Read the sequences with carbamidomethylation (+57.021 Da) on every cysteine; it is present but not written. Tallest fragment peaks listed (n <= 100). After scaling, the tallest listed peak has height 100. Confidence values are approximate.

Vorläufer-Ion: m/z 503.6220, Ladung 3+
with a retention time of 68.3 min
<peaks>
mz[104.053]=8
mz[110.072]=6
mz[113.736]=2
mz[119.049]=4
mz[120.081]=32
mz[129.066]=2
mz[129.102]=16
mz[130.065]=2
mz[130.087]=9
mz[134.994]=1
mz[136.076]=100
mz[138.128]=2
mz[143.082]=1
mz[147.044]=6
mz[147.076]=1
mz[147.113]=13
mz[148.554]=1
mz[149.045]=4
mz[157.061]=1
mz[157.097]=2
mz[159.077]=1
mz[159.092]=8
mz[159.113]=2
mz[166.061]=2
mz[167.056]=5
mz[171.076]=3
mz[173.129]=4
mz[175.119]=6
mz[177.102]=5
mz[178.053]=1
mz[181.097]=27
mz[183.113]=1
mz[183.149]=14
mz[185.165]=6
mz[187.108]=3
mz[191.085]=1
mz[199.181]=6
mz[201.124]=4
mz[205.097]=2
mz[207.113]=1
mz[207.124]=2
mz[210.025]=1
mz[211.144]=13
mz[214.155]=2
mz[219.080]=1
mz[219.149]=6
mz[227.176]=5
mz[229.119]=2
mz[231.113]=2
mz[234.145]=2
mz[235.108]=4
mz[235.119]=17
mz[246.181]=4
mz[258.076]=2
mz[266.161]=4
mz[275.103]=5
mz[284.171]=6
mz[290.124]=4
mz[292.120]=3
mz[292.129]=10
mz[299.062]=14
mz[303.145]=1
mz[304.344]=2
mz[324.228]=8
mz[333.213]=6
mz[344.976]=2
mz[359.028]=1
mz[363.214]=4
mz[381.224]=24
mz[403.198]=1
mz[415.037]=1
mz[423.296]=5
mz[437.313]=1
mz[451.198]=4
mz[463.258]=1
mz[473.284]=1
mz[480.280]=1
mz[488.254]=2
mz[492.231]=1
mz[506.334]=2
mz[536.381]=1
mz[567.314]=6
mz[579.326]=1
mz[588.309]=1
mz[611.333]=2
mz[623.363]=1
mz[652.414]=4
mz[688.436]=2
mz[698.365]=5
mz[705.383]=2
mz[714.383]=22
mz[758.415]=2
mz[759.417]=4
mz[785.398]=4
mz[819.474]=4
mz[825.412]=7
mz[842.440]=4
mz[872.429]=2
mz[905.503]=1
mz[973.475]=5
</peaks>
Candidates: {"IPLLVTSSSMVPHK": "99%"}
Modified residues: none
Chemical formula: C68H117N17O19S
Error: +0.6 ppm
Share of listed intensity explained: 26%
Precursor neutral mass: 1507.844 Da
Stretches of unproven order: I1-P2, M10-V11
Fragment matches:
y1: 147.113
y2: 284.171
y3: 381.224
y5: 611.333
y6: 698.365
y7: 785.398
y8: 872.429
y9: 973.475
b2: 211.144
b3: 324.228
b4: 437.313
b5: 536.381
y1-H2O: 129.102
y1-NH3: 130.087
y2-H2O: 266.161
y3-H2O: 363.214
a2: 183.149
internal PLLV: 423.296
Imm-M: 104.053
Imm-H: 110.072

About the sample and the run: Digest: trypsin. Measurements were performed with Q Exactive as the instrument.